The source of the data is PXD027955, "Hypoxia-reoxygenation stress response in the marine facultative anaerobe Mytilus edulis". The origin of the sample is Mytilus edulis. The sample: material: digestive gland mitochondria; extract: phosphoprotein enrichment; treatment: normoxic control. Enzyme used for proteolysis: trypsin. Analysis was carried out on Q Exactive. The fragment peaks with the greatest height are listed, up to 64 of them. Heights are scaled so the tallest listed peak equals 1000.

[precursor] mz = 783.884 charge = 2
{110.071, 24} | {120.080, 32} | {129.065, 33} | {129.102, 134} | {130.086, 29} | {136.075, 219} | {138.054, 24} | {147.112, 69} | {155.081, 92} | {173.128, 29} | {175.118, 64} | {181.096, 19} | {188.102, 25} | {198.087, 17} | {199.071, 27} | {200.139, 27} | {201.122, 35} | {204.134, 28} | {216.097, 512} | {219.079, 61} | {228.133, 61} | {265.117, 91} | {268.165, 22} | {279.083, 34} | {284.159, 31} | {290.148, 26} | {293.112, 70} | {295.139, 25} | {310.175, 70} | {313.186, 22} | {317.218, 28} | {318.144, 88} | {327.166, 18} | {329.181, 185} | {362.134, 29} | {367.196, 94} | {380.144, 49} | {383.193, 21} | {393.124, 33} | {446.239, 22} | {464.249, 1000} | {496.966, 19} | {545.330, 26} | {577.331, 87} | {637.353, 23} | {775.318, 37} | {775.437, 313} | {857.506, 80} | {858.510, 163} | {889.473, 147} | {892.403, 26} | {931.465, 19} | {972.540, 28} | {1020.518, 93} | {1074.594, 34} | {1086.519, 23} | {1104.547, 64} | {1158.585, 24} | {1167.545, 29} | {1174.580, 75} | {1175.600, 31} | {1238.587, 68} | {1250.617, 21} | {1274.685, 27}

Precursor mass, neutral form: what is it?
Subtract 1.00728 from the m/z and multiply the result by 2: 1565.753 Da.

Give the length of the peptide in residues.
The peptide is 14 residues long.

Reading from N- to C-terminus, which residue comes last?
Lysine, K.

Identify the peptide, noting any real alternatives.
1) TNLAM(+15.99)MNPTLPGYK (very likely, 95%)

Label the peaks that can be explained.
ion	m/z
y1-H2O	129.102
y1-NH3	130.086
imm Y	136.075
y1	147.112
internal-PG	155.081
a2	188.102
b2-H2O	198.087
b2-NH3	199.071
internal-NL-CO	200.139
b2	216.097
internal-AM(+15.99)	219.079
internal-NL	228.133
internal-LPG	268.165
internal-M(+15.99)M	279.083
y2	310.175
internal-PGY	318.144
b3	329.181
y3	367.196
b4-NH3	383.193
internal-M(+15.99)MN	393.124
y4-H2O	446.239
y4	464.249
y5	577.331
y7	775.437
y8	889.473
y9	1020.518
y10	1167.545
y11	1238.587
Probably mixed in: YESLTDPSKLDLGK, charge 2, m/z 783.41; its peaks: y2 204.134, b2 293.112, y3 317.218, b3 380.144, y5 545.330, y8 857.506, y9 972.540